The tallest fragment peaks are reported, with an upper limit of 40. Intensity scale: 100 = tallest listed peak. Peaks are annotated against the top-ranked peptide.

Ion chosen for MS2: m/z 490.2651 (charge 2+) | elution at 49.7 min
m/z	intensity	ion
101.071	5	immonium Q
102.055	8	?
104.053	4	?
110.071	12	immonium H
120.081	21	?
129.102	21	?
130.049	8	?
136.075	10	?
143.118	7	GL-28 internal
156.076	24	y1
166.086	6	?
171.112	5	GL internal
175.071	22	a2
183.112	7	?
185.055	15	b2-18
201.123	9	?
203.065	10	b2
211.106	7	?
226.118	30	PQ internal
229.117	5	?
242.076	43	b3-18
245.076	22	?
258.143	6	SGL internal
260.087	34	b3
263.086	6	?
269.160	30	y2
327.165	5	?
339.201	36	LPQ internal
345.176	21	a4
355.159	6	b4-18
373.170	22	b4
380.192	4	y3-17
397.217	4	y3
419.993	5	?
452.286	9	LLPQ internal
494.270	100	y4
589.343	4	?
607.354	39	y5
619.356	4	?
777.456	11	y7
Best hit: DSGLLPQIH (high)
Elemental formula: C43H70N12O14
Precursor error: +2.2 ppm
Share of listed intensity explained: 76%
Taxon: Mus musculus
Neutral mass: 978.516 Da
Residues the ladder does not order: D1-S2

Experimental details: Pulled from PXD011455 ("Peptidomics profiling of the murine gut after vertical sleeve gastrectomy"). The sample was obtained from Mus musculus. The peptides were not produced by a protease digestion step. Which instrument? Q Exactive.